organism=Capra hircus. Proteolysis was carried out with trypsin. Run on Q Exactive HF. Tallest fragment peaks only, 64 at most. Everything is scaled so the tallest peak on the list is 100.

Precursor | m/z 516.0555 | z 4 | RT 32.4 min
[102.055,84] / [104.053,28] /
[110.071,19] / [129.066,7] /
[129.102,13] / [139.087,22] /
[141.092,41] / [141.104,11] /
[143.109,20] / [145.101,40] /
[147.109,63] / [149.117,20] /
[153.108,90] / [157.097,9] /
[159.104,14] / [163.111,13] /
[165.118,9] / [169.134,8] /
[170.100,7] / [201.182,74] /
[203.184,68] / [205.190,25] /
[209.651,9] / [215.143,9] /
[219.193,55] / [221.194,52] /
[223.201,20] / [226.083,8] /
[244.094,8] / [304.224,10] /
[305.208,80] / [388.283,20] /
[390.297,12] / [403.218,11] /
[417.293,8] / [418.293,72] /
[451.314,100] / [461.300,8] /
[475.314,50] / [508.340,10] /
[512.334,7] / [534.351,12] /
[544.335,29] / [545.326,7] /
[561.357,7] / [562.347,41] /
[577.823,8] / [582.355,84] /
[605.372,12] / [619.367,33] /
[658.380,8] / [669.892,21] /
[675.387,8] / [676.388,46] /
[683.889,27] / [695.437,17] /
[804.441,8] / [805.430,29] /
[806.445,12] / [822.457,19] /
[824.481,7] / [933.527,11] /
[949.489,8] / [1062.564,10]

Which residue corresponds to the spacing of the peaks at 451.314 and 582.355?
The step is 131.041; methionine (M) has residue mass 131.040 and matches it.

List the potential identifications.
(+304.21)-LGSNEK(+304.21)EIMK(+304.21)
Match confidence: 99%
Other candidates: -

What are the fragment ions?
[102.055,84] imm E / [104.053,28] imm M /
[110.071,19] ? / [129.066,7] ? /
[129.102,13] ? / [139.087,22] ? /
[141.092,41] ? / [141.104,11] ? /
[143.109,20] ? / [145.101,40] ? /
[147.109,63] ? / [149.117,20] ? /
[153.108,90] ? / [157.097,9] ? /
[159.104,14] ? / [163.111,13] ? /
[165.118,9] ? / [169.134,8] ? /
[170.100,7] ? / [201.182,74] ? /
[203.184,68] ? / [205.190,25] ? /
[209.651,9] ? / [215.143,9] ? /
[219.193,55] ? / [221.194,52] ? /
[223.201,20] ? / [226.083,8] ? /
[244.094,8] ? / [304.224,10] ? /
[305.208,80] intact tag / [388.283,20] ? /
[390.297,12] a1 / [403.218,11] ? /
[417.293,8] ? / [418.293,72] b1 /
[451.314,100] y1 / [461.300,8] ? /
[475.314,50] b2 / [508.340,10] ? /
[512.334,7] ? / [534.351,12] a3 /
[544.335,29] b3-H2O / [545.326,7] ? /
[561.357,7] ? / [562.347,41] b3 /
[577.823,8] ? / [582.355,84] y2 /
[605.372,12] ? / [619.367,33] b6(2+) /
[658.380,8] b4-H2O / [669.892,21] ? /
[675.387,8] ? / [676.388,46] b4 /
[683.889,27] b7(2+) / [695.437,17] y3 /
[804.441,8] ? / [805.430,29] b5 /
[806.445,12] ? / [822.457,19] y9(2+) /
[824.481,7] y4 / [933.527,11] ? /
[949.489,8] ? / [1062.564,10] ?

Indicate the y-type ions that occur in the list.
y1, y2, y3, y4 and y9.

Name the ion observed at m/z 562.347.
m/z 562.347 is labelled b3, which refers to the first 3 residues (LGS), charge 1+.

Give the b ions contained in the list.
b1, b2, b3, b4, b5, b6 and b7.

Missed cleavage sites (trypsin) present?
1: after K6.